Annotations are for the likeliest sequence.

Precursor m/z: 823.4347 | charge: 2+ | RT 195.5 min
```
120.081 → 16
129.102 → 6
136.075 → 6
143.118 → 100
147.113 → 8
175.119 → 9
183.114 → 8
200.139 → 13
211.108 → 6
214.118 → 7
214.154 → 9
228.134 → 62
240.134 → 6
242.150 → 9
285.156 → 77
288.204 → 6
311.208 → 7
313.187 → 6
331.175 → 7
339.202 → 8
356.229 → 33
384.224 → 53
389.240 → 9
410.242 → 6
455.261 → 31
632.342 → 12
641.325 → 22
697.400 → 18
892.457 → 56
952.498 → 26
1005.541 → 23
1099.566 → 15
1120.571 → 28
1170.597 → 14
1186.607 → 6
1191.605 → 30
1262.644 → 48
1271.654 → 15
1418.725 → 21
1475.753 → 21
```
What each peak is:
m/z 147.11: y1
m/z 389.24: y3
m/z 632.34: y5
m/z 892.46: y7
m/z 1005.54: y8
m/z 1120.57: y9
m/z 1191.61: y10
m/z 1262.64: y11
m/z 1418.73: y13
m/z 1475.75: y14
m/z 228.13: b2
m/z 285.16: b3
m/z 384.22: b4
m/z 455.26: b5
m/z 641.33: b7
m/z 129.10: y1-H2O
m/z 143.12: a1
m/z 200.14: a2
m/z 356.23: a4
m/z 214.12: int. GGV
m/z 242.15: int. VAA
m/z 136.08: immonium Y
Ranked matches: {"(+57.02)-IGGVAADLPYGWLEK": "probable, 85%", "another sequence or form": "outside chance, 15%"}
Elemental formula: C77H116N18O22
Calculated monoisotopic mass: 1644.8512 Da
Bonds covered: 11 of 14
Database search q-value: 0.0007

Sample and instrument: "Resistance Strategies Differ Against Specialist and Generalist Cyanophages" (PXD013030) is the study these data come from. Enzymatic digestion was performed using trypsin. Precursors were fragmented using HCD; instrument: Q Exactive.